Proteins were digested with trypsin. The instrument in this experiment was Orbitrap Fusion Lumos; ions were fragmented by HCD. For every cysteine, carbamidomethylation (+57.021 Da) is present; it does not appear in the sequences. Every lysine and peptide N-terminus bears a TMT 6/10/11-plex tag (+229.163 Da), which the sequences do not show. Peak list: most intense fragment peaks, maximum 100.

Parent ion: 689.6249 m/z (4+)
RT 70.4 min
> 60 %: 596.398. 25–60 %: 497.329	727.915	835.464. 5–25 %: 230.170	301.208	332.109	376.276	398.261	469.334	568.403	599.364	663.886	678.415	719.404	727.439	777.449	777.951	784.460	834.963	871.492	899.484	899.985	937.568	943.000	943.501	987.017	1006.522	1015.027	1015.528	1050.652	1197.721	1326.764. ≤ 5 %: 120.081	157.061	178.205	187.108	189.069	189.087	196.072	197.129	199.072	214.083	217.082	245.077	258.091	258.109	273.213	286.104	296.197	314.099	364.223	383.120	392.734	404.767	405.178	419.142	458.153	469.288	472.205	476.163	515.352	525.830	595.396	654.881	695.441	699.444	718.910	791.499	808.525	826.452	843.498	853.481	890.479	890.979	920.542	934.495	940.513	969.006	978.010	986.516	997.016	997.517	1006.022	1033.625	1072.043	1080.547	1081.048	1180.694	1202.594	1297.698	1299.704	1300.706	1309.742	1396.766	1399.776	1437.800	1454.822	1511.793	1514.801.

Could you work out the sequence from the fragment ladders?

For precursor m/z 689.6249 and charge 4+: neutral mass 2754.470 Da.

y ions in order from the C-terminus, measured from water plus a proton (19.018):
y1 376.276: +357.258 = K(+229.16)
y3 695.441: +319.165 = a gap that fits R + Y (order open)
y4 808.525: +113.084 = L/I
y5 937.568: +129.043 = E
y6 1050.652: +113.084 = L/I
y7 1197.721: +147.069 = F
y8 1326.764: +129.043 = E
y9 1454.822: +128.058 = Q
Gap between the last y ion and the whole peptide (MH+): 1300.66 = an unassigned stretch

With a proton (1.007) as the starting point, the b ladder from the N-terminus reads:
b1 301.208: +300.201 = A with the terminal +229.16
b2 398.261: +97.053 = P
b3 497.329: +99.068 = V
b4 596.398: +99.069 = V
b5 727.439: +131.041 = M
b6 784.460: +57.021 = G
b7 871.492: +87.032 = S
b? 1202.594: +331.102 = an unassigned stretch

b 1202.594 plus y 1454.822 differs from the neutral mass plus two protons by 99.07 = V

What the steps support is APVVMGS[gap 331.102]VQEFLEL[gap 319.165]K; they leave the rest open. L stands for leucine or isoleucine, which have the same mass.

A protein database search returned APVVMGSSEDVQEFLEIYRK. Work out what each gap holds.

SED weighs 331.102, for the gap of 331.102.
YR weighs 319.164, for the gap of 319.165.
Peptide mass: 2754.467 Da (calculated).

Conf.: almost certain, 99%
Peak identities: immonium F at 120.081; int. MG at 189.069; int. SE-CO at 189.087; int. PV at 197.129; int. SE-H2O at 199.072; int. SE at 217.082; tag ion at 230.170; int. ED at 245.077; int. QE at 258.109; a1 at 273.213; int. PVV at 296.197; b1 at 301.208; int. SED-H2O at 314.099; int. SED at 332.109; y1 at 376.276; b2 at 398.261; y4++ at 404.767; int. QEF at 405.178; int. SSED at 419.142; y5++ at 469.288; a3 at 469.334; int. EDVQ at 472.205; b3 at 497.329; y2-NH3 at 515.352; y6++ at 525.830; a4 at 568.403; b4 at 596.398; y7++ at 599.364; y8-H2O++ at 654.881; y8++ at 663.886; y3-NH3 at 678.415; y3 at 695.441; a5 at 699.444; y9-H2O++ at 718.910; y9-NH3++ at 719.404; b5 at 727.439; y9++ at 727.915; y10++ at 777.449; y10++ iso1 at 777.951; b6 at 784.460; y4-NH3 at 791.499; y4 at 808.525; y11-NH3++ at 826.452; y11++ at 834.963; y11++ iso1 at 835.464; a7 at 843.498; b7-H2O at 853.481; b7 at 871.492; y12-H2O++ at 890.479; y12-NH3++ at 890.979; y12++ at 899.484; y12++ iso1 at 899.985; y5-NH3 at 920.542; y13-NH3++ at 934.495; y5 at 937.568; b8-H2O at 940.513; y13++ at 943.000; y13++ iso1 at 943.501; y14-NH3++ at 978.010; y14++ at 986.516; y14++ iso1 at 987.017; y15-H2O++ at 1006.022; y15-NH3++ at 1006.522; y15++ at 1015.027; y15++ iso1 at 1015.528; y6-NH3 at 1033.625; y6 at 1050.652; y16-NH3++ at 1072.043; y16++ at 1080.547; y16++ iso1 at 1081.048; y7-NH3 at 1180.694; y7 at 1197.721; b10 at 1202.594; y8-NH3 at 1309.742; y8 at 1326.764; y9-NH3 at 1437.800; y9 at 1454.822